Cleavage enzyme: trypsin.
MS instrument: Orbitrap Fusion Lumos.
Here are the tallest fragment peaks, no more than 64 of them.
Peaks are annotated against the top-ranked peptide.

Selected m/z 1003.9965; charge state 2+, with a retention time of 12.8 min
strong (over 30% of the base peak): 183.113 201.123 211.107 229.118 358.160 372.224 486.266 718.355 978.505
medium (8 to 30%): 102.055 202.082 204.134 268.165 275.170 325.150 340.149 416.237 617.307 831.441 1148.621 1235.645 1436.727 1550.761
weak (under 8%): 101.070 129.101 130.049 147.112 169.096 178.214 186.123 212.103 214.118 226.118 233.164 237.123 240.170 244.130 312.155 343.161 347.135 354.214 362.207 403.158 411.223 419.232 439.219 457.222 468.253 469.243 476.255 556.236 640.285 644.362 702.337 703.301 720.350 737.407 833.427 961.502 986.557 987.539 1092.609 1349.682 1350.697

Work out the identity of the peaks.
  147.112 y(1) +K
  204.134 y(2) +G
  275.170 y(3) +A
  372.224 y(4) +P
  486.266 y(5) +N
  617.307 y(6) +M
  718.355 y(7) +T
  831.441 y(8) +I
  978.505 y(9) +F
  1148.621 y(11) +GI
  1235.645 y(12) +S
  1349.682 y(13) +N
  1436.727 y(14) +S
  1550.761 y(15) +N
  229.118 b(2) +EV
  358.160 b(3) +E
  129.101 y(1)-H2O
  186.123 y(2)-H2O
  354.214 y(4)-H2O
  469.243 y(5)-NH3
  211.107 b(2)-H2O
  340.149 b(3)-H2O
  439.219 b(4)-H2O
  102.055 a(1)
  201.123 a(2)
  169.096 internal PA
  202.082 internal NS
  212.103 internal NP
  214.118 internal VN
  226.118 internal PAG
  325.150 internal EVN-H2O
  343.161 internal EVN
  347.135 internal TMN
  362.207 internal FIT
  403.158 internal NSNS
  1350.697 y(13) isotope

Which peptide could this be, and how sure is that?
EVEVNSNSGIFITMNPAGK
ID confidence: 0.99

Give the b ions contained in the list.
b2 and b3.

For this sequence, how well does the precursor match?
Theoretical m/z 1003.9962; mass error +0.3 ppm.